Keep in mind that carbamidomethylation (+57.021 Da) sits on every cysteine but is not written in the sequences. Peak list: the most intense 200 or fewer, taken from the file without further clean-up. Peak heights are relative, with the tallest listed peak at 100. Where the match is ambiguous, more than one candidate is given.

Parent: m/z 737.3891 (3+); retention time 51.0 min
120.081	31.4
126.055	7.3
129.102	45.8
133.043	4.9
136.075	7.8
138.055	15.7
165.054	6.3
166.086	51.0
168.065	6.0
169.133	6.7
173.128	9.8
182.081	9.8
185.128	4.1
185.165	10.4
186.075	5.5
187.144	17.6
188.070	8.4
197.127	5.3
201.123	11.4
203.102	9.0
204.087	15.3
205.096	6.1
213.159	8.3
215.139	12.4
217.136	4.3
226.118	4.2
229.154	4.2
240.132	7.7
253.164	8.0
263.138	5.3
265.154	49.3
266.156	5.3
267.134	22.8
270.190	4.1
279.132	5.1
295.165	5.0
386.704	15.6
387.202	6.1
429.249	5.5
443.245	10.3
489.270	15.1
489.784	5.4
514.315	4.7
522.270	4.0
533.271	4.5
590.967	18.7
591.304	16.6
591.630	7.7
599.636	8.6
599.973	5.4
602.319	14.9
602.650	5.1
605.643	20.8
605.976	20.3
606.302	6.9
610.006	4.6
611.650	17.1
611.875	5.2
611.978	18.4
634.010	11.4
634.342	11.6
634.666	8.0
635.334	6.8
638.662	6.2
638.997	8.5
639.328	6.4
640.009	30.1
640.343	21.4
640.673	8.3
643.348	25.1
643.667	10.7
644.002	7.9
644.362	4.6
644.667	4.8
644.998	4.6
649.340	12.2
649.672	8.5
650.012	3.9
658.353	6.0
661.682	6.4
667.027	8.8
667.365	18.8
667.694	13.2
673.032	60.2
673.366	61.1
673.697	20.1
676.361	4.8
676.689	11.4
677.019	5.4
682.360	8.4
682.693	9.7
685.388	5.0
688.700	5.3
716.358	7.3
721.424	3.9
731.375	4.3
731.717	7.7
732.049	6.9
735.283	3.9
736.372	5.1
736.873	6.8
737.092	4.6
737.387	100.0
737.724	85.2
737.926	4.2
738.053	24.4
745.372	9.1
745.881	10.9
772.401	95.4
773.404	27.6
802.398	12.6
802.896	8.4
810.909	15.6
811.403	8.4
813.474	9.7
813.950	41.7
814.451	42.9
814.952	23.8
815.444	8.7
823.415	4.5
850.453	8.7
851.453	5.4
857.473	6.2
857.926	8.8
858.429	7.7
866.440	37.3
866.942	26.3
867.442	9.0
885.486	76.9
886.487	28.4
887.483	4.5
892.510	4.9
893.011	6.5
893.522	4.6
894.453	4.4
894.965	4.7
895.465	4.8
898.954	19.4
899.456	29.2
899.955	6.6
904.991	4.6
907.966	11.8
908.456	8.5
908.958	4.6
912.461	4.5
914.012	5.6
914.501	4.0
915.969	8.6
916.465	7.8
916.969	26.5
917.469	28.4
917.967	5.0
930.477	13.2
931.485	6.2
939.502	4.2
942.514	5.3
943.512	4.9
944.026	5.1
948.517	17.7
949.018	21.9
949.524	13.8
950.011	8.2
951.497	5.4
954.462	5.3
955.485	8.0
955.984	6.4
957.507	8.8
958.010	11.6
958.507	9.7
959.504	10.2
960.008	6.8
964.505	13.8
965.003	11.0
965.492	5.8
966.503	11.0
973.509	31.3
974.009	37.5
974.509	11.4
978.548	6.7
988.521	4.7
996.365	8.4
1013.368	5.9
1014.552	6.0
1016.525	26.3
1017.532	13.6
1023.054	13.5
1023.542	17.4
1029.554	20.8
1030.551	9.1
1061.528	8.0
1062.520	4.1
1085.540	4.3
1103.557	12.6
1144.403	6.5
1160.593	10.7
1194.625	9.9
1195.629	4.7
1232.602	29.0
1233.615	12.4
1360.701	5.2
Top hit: IRLMEEIMSEKENKTIVF (0.99)
Modifications: none; Monoisotopic mass: 2209.1487 Da; Precursor mass error: -1.4 ppm; Explained intensity: 42%; Cleavages seen: 14 of 17; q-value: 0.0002; Protein match: Probable ATP-dependent RNA helicase DDX5 (DDX5, P17844); Organism: Homo sapiens; Residues the ladder does not order: I1-R2, L3-M4
Identified fragments: 737.387 is precursor^3+, 772.401 is b6, 737.724 is precursor^3+ isotope, 885.486 is b7, 166.086 is y1, 265.154 is y2, 974.009 is b16^2+ isotope, 866.440 is b14^2+, 120.081 is immonium F, 973.509 is b16^2+, 1232.602 is b10, 886.487 is b7 isotope, 917.469 is b15^2+ isotope, 773.404 is b6 isotope, 916.969 is b15^2+, 866.942 is b14^2+ isotope, 1016.525 is b8, 738.053 is precursor^3+ 2nd isotope, 187.144 is internal-TI-CO, 386.704 is b6^2+, 964.505 is b16-H2O^2+, 1017.532 is b8 isotope, 1103.557 is b9, 802.398 is b13^2+, 215.139 is internal-TI, 1233.615 is b10 isotope, 907.966 is b15-H2O^2+, 974.509 is b16^2+ 2nd isotope, 965.003 is b16-H2O^2+ isotope, 185.165 is internal-IV-CO, 443.245 is b7^2+, 1194.625 is y10, 745.372 is b12^2+, 867.442 is b14^2+ 2nd isotope, 857.926 is b14-NH3^2+, 908.456 is b15-NH3^2+, 802.896 is b13^2+ isotope, 213.159 is internal-IV, 253.164 is b2-NH3, 731.717 is precursor-NH3^3+, 858.429 is b14-NH3^2+ isotope, 732.049 is precursor-NH3^3+ isotope, 489.784 is y8^2+, 266.156 is y2 isotope, 197.127 is internal-TI-H2O, 1360.701 is b11, 917.967 is b15^2+ 2nd isotope, 514.315 is b4, 1195.629 is y10 isotope, 908.958 is b15-NH3^2+ isotope, 887.483 is b7 2nd isotope, 1085.540 is b9-H2O, 270.190 is b2, 721.424 is y6

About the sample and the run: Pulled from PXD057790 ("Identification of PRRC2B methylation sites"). Sample species: Homo sapiens. Sample details: strain: HEK 293T; extract: chymotrypsin digest. The proteins underwent chymotrypsin digestion. Instrument used: Q Exactive. Fragmentation used: HCD.